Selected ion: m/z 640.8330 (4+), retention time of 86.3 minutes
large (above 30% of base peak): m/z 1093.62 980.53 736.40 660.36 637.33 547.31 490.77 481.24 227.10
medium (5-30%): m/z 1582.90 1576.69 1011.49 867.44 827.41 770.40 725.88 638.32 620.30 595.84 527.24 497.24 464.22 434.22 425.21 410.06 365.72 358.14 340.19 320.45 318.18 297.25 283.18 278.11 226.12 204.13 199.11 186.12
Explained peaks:
204.13 y2 +GK
318.18 y3 +N
481.24 y4 +Y
637.33 y6 +GV
736.40 y7 +V
1011.49 y10 +GSM
867.44 b7
434.22 b7(2+)
980.53 b8 +I
490.77 b8(2+)
1093.62 b9 +L
547.31 b9(2+)
595.84 b10(2+) +P
660.36 b11(2+) +E
725.88 b12(2+) +M
186.12 y2-18
464.22 y4-17
620.30 y6-17
497.24 y10-18(2+)
199.11 int PE-28
227.10 int PE
278.11 int YN
340.19 int LPE
358.14 int PEM
Proposed peptide: THLRDMIILPEMVGSMVGVYNGK [secure, 99%]
Mods: none
Formula: C112H186N30O32S3
Calculated mass: 2559.3012 Da
Precursor error: +0.7 ppm
Intensity explained: 82%
Backbone bonds with an ion: 12 of 22
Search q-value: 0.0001
Source protein: Small ribosomal subunit protein uS19 (Rps15, P62843)
Protein's organism: Mus musculus
Residues whose order the peaks leave open: T1-I7, G14-M16, G18-V19, G22-K23

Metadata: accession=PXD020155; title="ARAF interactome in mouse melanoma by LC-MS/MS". The origin of the sample is Mus musculus. Sample details: strain: NRAS-mutated mouse melanoma cells; material: cultured melanoma cells; medium: HAM F-12 with 10% fetal bovine serum; extract: anti-ARAF immunoprecipitation, on-bead tryptic digest. Protein cleavage by trypsin. MS/MS on Q Exactive HF-X, fragmentation by HCD.